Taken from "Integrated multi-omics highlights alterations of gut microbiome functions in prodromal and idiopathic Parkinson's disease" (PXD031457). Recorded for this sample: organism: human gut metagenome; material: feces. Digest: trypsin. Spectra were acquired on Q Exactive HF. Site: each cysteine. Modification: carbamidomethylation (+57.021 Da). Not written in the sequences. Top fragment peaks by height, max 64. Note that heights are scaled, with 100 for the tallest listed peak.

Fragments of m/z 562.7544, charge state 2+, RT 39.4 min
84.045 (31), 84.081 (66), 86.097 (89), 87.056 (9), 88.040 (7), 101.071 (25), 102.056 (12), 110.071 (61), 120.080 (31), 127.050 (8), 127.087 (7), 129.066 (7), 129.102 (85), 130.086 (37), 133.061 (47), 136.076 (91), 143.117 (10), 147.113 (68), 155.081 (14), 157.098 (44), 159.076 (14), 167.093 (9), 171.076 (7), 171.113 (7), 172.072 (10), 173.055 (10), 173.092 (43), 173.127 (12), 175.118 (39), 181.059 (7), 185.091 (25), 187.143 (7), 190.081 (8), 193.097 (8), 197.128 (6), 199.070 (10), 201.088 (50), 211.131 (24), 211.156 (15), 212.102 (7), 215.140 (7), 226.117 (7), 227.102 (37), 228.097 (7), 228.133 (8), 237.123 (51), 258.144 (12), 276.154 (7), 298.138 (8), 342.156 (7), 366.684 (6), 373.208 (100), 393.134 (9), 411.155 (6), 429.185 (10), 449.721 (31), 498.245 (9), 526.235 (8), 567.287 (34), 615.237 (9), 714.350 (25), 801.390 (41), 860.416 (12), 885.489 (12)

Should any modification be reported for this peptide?
Yes (cyclisation to pyroglutamate on the N-terminus).

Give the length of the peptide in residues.
The peptide has 10 residues.

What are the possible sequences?
[-17.0265]-QDPSFGHPEK
Estimated confidence: 0.99

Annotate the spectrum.
147.113 [y1], 276.154 [y2], 373.208 [y3], 567.287 [y5], 714.350 [y6], 801.390 [y7], 449.721 [y8++], 411.155 [b4], 615.237 [b6], 129.102 [y1-H2O], 130.086 [y1-NH3], 258.144 [y2-H2O], 393.134 [b4-H2O], 84.045 [a1], 199.070 [a2], 342.156 [FGH internal], 429.185 [SFGH internal], 526.235 [PSFGH internal], 84.081 [K-NH3 immonium], 88.040 [D immonium], 101.071 [Q immonium], 102.056 [E immonium], 110.071 [H immonium], 120.080 [F immonium]

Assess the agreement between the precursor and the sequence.
We calculate m/z 562.7540, so the error is +0.7 ppm.

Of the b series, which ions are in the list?
b4 and b6.

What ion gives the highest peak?
m/z 373.208: y3, the last 3 residues (PEK), charge 1+.

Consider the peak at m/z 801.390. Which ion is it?
The ion y7 accounts for m/z 801.390: the last 7 residues (SFGHPEK), charge 1+.